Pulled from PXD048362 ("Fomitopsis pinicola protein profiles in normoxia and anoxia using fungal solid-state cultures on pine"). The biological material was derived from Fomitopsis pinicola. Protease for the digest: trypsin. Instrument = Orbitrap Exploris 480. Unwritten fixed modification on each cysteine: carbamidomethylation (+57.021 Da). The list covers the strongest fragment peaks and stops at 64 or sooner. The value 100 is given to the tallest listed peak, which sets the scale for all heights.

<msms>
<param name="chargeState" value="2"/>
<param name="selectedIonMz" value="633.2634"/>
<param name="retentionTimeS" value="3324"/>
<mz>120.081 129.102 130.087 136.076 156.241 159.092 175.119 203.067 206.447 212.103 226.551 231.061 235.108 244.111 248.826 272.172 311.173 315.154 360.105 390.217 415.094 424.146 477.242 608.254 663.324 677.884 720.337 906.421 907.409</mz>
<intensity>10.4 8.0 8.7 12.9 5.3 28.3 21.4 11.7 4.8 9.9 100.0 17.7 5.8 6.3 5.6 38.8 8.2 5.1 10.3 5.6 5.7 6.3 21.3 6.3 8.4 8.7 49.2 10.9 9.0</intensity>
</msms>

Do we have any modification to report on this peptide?
Negative.

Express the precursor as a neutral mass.
The value is 1264.512 Da, the product of (m/z − 1.00728) and 2.

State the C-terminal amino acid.
Arginine, R.

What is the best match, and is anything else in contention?
DDEWGWSQSR [confident, 99%]

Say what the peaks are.
W immonium at 159.092, y1 at 175.119, a2 at 203.067, b2 at 231.061, int WG at 244.111, b3 at 360.105, y4 at 477.242, y5 at 663.324, y6 at 720.337, y7 at 906.421

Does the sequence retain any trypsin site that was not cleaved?
None.